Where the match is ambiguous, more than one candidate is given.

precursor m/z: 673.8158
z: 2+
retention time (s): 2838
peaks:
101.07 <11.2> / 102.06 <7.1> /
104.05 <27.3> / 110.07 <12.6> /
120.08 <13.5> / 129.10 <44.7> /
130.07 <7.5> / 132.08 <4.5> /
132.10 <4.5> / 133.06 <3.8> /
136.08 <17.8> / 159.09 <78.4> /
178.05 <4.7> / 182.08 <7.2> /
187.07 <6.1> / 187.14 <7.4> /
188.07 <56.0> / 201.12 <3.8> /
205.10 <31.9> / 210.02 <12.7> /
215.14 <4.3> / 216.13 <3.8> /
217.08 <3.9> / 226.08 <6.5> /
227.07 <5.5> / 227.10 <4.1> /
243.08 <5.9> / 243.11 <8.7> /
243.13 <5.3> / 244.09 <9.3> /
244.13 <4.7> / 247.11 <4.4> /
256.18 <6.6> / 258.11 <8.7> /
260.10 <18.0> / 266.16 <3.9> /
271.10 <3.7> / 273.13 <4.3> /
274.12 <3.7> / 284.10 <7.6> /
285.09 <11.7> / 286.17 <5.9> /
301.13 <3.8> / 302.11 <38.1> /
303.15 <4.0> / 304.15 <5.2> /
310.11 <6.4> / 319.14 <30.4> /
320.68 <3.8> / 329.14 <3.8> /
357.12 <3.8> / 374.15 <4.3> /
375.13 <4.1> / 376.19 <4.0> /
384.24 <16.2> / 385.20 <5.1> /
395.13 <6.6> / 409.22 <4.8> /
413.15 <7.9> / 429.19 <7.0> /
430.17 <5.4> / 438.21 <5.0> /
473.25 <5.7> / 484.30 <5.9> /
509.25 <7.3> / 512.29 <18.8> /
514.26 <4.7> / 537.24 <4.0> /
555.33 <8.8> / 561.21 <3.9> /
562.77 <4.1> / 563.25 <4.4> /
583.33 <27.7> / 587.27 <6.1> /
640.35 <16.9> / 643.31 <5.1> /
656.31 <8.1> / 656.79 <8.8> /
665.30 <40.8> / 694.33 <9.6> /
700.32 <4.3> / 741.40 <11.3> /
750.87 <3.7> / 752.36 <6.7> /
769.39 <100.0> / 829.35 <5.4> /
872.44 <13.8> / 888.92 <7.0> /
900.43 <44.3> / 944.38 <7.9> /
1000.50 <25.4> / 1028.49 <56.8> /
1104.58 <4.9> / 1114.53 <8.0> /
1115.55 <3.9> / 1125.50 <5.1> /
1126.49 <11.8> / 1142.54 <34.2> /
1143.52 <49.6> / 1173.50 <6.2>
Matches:
1. RVQQAGEMQNW	99%
Chemical formula: C56H87N19O18S
Bond coverage: 9 of 10
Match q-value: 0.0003
Source protein: Rhotekin (RTKN, Q9BST9)
Position in protein: 317-327
Organism: Homo sapiens
Measured neutral mass: 1345.617 Da
Labelled peaks:
101.07,immonium Q
102.06,immonium E
104.05,immonium M
159.09,immonium W
187.07,internal-GE
205.10,y1
243.11,internal-QN
256.18,b2
258.11,internal-AGE
260.10,internal-MQ
301.13,y2-H2O
302.11,y2-NH3
319.14,y2
320.68,b6++
374.15,internal-MQN
376.19,b7-H2O++
384.24,b3
385.20,b7++
429.19,y3-H2O
430.17,y3-NH3
484.30,a4
512.29,b4
555.33,a5
561.21,y4-NH3
562.77,b10-H2O++
563.25,b10-NH3++
583.33,b5
640.35,b6
665.30,p-NH3++
741.40,a7
769.39,b7
872.44,a8
900.43,b8
1000.50,a9
1028.49,b9
1125.50,b10-NH3
1142.54,b10
1173.50,y10-NH3

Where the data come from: Sample from Homo sapiens. The sample: material: prefrontal cortex, sarkosyl-insoluble filament extract; clinical group: FTLD-TDP type C; extract: sarkosyl-insoluble, chymotrypsin digest; fraction: 1. For digestion, chymotrypsin was used. Instrument used: Q Exactive Plus. Fragmentation used: HCD.